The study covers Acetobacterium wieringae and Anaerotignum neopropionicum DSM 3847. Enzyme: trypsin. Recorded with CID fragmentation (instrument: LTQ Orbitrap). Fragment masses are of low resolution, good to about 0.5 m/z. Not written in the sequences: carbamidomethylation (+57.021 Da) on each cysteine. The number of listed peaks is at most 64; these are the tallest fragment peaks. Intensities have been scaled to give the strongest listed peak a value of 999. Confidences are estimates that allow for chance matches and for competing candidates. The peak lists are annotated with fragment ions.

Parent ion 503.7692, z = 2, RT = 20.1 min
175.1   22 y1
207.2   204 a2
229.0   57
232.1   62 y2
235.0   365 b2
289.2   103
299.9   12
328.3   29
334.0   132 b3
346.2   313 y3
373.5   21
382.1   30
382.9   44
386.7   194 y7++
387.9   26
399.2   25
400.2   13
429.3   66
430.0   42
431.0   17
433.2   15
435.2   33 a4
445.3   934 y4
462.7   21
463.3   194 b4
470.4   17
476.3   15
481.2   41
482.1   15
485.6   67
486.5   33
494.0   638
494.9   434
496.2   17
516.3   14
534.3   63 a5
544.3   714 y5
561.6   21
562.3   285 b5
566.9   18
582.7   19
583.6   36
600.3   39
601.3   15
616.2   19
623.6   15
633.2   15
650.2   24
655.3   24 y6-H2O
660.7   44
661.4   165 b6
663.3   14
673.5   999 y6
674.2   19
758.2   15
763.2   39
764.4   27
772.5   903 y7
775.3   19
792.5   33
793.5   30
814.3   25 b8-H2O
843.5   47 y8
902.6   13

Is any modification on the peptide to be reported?
No modification to report.

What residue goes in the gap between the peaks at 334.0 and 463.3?
Observed difference: 129.3. Matching residue: glutamate (E). Residue mass: 129.0.

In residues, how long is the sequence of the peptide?
The peptide is 9 residues long.

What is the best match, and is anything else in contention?
YAVEVVNGR
How sure: very high, 99%